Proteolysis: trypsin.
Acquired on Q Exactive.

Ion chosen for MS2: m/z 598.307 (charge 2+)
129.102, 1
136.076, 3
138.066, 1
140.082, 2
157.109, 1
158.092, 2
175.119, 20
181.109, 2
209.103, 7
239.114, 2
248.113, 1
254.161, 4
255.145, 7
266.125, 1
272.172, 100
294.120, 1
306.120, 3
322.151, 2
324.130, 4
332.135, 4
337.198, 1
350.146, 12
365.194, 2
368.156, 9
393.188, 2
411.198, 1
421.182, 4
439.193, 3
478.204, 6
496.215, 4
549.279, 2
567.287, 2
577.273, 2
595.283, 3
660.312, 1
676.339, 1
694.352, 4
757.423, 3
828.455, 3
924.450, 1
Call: ETHAGVTLDPR
Estimated probability: 0.99
Competing matches: none
PTMs: none
Calculated mass: 1194.5993 Da
Intensity explained: 86%
Bond coverage: 6 of 10
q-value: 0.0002
Stretches of unproven order: E1-H3, T7-D9
Interpreted peaks: 157.11 [y1-H2O], 158.09 [y1-NH3], 175.12 [y1], 181.11 [internal HA-CO], 209.10 [internal HA], 239.11 [internal TH], 254.16 [y2-H2O], 255.15 [y2-NH3], 266.13 [internal HAG], 272.17 [y2], 350.15 [b3-H2O], 365.19 [internal HAGV], 368.16 [b3], 411.20 [a4], 421.18 [b4-H2O], 439.19 [b4], 478.20 [b5-H2O], 496.22 [b5], 567.29 [a6], 577.27 [b6-H2O], 595.28 [b6], 757.42 [y7], 828.46 [y8], 924.45 [b9]